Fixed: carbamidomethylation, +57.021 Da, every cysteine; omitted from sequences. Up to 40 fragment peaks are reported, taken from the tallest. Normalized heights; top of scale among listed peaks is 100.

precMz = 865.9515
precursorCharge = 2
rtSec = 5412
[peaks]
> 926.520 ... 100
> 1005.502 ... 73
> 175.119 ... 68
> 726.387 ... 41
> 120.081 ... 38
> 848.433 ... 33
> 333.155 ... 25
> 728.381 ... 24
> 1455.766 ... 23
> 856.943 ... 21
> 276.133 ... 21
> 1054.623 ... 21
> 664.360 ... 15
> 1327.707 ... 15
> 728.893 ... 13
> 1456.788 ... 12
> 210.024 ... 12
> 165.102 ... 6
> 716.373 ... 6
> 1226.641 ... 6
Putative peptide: FQGATGDKPLHYLQR (prob. 99%)
Modifications: none; Theoretical neutral mass: 1729.8900 Da; Share of listed intensity explained: 67%; Backbone bonds with an ion: 8 of 14; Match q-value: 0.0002; From protein: Transcriptional regulator, AraC family (PP_1313, Q88N99); Position in protein: 237-251; Taxon: Pseudomonas putida; Measured neutral mass: 1729.888 Da; Stretches of unproven order: F1-Q2, G6-D7, P9-L10, H11-Q14
Matched peaks:
y1	175.119
y5	716.373
y7	926.520
y8	1054.623
y10	1226.641
y11	1327.707
y11++	664.360
y13	1455.766
y13++	728.381
b2	276.133
b3	333.155
precursor-H2O++	856.943
immonium F	120.081

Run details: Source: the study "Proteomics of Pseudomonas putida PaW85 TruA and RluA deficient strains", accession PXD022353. Organism: Pseudomonas putida KT2440. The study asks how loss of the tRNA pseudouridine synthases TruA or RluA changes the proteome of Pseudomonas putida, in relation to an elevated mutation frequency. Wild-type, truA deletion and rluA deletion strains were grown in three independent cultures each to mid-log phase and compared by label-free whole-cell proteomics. Cells grown in M9 glucose + casamino acids to mid-log (OD580 ~1.0); whole-cell proteome trypsin digested; label-free LC-MS/MS on Agilent 1200 nanoLC with LTQ Orbitrap XL; MaxQuant/Perseus quantification. Recorded for this sample: strain: PaW85 (KT2440 isogenic); material: whole cells; genotype: wild type; medium: M9 glucose + casamino acids; time: mid-log phase. Digestion was done with trypsin. Instrument | LTQ Orbitrap XL.